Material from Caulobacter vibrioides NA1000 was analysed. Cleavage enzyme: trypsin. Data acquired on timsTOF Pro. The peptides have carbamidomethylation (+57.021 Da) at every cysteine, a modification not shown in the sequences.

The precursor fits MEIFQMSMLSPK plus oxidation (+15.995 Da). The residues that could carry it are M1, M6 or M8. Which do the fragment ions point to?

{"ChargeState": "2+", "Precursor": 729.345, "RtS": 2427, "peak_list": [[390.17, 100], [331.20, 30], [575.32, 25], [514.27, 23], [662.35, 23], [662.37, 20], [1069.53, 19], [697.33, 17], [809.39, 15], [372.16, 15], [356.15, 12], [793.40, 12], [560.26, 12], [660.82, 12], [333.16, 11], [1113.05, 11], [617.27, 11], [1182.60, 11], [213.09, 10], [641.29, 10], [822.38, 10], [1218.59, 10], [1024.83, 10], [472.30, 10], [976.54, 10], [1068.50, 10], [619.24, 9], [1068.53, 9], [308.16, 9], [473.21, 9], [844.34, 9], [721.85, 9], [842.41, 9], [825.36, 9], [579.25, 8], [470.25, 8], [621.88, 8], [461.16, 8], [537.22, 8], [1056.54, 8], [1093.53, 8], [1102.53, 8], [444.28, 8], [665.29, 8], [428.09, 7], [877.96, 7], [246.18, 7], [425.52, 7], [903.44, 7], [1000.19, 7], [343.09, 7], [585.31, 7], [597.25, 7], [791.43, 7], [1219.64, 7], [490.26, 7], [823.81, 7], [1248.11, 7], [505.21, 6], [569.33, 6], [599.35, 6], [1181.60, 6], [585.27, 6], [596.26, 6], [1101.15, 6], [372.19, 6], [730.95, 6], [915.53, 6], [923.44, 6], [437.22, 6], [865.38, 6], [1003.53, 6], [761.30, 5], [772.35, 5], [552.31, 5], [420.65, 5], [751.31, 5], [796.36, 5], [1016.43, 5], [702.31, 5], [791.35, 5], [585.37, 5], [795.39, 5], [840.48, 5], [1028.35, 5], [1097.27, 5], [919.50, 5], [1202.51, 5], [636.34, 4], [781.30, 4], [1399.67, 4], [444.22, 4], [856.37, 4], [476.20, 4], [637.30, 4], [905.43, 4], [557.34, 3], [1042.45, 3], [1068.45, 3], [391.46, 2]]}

The fragment evidence, b3 at 390.17, y7 at 793.40 and y9 at 1068.53, agrees with M1 but not with M6. A modification at M1 accounts for b3 at 390.17, y5 at 575.32 and y6 at 662.35, whereas one at M8 does not. The modification is on M1: M[Oxidation]EIFQMSMLSPK.

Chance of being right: 99%
Fragment assignments:
- 331.20: y3
- 444.28: y4
- 575.32: y5
- 662.35: y6
- 793.40: y7
- 1068.53: y9
- 1181.60: y10
- 390.17: b3
- 665.29: b5
- 903.44: y8-18
- 213.09: b2-64
- 372.16: b3-18
- 637.30: a5